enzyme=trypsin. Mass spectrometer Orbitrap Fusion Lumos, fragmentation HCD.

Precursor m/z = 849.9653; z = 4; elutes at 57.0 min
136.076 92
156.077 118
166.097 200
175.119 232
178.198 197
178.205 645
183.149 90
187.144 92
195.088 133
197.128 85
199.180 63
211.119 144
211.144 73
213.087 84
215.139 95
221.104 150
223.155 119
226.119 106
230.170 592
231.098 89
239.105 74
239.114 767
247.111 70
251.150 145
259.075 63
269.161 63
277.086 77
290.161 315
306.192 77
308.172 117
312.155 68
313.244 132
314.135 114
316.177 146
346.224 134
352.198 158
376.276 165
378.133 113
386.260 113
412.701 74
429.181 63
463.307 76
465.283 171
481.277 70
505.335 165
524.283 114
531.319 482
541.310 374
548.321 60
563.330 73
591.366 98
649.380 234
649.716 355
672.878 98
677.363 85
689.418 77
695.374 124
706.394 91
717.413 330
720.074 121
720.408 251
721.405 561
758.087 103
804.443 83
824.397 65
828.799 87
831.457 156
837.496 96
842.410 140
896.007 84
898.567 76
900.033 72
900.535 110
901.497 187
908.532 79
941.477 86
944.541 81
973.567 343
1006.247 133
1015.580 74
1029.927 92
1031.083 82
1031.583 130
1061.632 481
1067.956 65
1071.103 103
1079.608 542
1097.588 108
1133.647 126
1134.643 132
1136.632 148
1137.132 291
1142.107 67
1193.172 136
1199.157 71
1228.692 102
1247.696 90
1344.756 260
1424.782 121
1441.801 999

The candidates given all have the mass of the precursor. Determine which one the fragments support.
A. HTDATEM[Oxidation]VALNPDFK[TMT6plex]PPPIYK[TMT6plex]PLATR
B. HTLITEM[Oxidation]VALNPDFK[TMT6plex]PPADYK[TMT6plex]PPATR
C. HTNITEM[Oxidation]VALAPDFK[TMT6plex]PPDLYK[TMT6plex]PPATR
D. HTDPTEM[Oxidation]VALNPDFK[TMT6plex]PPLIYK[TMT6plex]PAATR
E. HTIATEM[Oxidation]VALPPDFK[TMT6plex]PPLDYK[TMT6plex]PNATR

B

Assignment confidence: 0.99
Identified fragments: 136.076: Y immonium, 175.119: y1, 187.144: TL-CO internal, 197.128: TL-H2O internal, 211.119: a2, 213.087: PD internal, 215.139: TL internal, 221.104: b2-H2O, 230.170: cleaved tag, 231.098: TE internal, 239.114: b2, 247.111: M[Oxidation]V internal, 259.075: EM[Oxidation]-H2O internal, 277.086: EM[Oxidation] internal, 352.198: b3, 378.133: TEM[Oxidation] internal, 412.701: b7-H2O^2, 465.283: b4, 481.277: y11^3, 505.335: FK[TMT6plex] internal, 524.283: y5-NH3, 531.319: y7^2, 541.310: y5, 548.321: b5-H2O, 649.380: y13^3, 649.716: y13^3 M+1, 672.878: y10^2, 677.363: b6-H2O, 695.374: b6, 717.413: PDFK[TMT6plex] internal, 720.074: y15^3, 720.408: y15^3 M+1, 721.405: y11^2, 758.087: y16^3, 804.443: PADYK[TMT6plex] internal, 824.397: b7-H2O, 842.410: b7, 898.567: y6, 900.033: y12^2, 900.535: y12^2 M+1, 901.497: y20^3, 941.477: b8, 973.567: y13^2, 1031.083: y14^2, 1031.583: y14^2 M+1, 1061.632: y7, 1071.103: y15-NH3^2, 1079.608: y15^2, 1136.632: y16^2, 1137.132: y16^2 M+1, 1193.172: y17^2, 1228.692: y18^2, 1247.696: y9, 1344.756: y10, 1424.782: y11-NH3, 1441.801: y11